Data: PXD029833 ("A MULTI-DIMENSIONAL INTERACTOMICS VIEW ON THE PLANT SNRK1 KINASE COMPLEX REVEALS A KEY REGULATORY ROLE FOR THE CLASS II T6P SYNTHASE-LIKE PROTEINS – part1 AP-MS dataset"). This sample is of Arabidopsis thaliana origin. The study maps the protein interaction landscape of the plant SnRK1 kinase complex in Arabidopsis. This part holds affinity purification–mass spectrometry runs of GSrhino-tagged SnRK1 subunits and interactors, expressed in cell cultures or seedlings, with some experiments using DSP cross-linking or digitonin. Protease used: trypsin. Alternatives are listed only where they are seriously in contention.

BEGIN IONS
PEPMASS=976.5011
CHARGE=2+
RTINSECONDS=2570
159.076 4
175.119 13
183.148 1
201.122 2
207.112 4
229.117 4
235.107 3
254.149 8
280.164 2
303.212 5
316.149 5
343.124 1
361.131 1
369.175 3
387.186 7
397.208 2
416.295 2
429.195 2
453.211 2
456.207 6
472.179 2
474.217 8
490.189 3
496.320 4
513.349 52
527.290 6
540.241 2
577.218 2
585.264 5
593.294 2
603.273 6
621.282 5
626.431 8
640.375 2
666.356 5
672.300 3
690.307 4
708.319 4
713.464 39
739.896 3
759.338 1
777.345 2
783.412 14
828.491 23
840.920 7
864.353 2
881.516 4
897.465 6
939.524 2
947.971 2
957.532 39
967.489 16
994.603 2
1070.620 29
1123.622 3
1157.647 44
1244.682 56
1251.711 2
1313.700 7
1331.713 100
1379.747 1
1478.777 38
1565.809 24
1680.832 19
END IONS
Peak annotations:
ion	m/z
y(1)	175.12
y(2)	303.21
y(3)	416.30
y(4)	513.35
y(5)	626.43
y(6)	713.46
y(7)	828.49
y(8)	957.53
y(9)	1070.62
y(10)	1157.65
y(11)	1244.68
y(12)	1331.71
y(12)^2	666.36
y(13)	1478.78
y(13)^2	739.90
y(14)	1565.81
y(14)^2	783.41
y(15)	1680.83
y(15)^2	840.92
y(16)^2	897.47
b(2)	159.08
b(4)	387.19
b(5)	474.22
b(6)	621.28
b(7)	708.32
y(4)-NH3	496.32
y(8)-H2O	939.52
y(12)-H2O	1313.70
b(3)-H2O	254.15
b(4)-H2O	369.18
b(5)-H2O	456.21
b(6)-H2O	603.27
b(7)-H2O	690.31
b(8)-H2O	777.35
a(6)	593.29
parent-H2O^2	967.49
int. SL	201.12
int. SF-CO	207.11
int. LD	229.12
int. SF	235.11
int. LDS	316.15
Matches:
* GTLDSFSSSLEDSLPIKR | 0.99
Molecular formula: C84H138N22O31; Monoisotopic mass: 1950.9898 Da; Error: -1.1 ppm; Share of listed intensity explained: 93%; Cleavages seen: 16 of 17